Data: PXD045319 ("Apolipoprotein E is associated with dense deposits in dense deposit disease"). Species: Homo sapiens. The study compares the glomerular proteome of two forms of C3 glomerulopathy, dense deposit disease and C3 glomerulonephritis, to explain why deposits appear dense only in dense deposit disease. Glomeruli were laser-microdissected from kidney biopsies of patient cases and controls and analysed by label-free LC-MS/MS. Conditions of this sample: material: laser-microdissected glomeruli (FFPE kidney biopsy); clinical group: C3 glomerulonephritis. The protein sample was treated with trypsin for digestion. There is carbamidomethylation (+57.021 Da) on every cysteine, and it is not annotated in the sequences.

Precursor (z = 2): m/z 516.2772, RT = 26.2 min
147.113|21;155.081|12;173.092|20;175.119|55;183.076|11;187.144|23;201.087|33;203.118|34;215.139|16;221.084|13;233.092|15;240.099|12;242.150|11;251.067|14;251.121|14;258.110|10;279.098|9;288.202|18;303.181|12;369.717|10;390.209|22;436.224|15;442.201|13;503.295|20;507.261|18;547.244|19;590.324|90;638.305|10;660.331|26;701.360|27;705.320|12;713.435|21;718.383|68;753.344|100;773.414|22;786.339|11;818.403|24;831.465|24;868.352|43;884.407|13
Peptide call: EALQSLSQR [99%]
Formula: C42H74N14O16
Matched intensity: 40%
Backbone bonds with an ion: 7 of 8
Taxon: Homo sapiens
Order not fixed by the main ion series: E1-A2
Explained peaks: y5 at 590.324 | y6 at 718.383 | y1 at 175.119 | b2 at 201.087 | y6-NH3 at 701.360 | y7 at 831.465 | y3 at 390.209 | a2 at 173.092 | y4 at 503.295 | y2 at 303.181 | b2-H2O at 183.076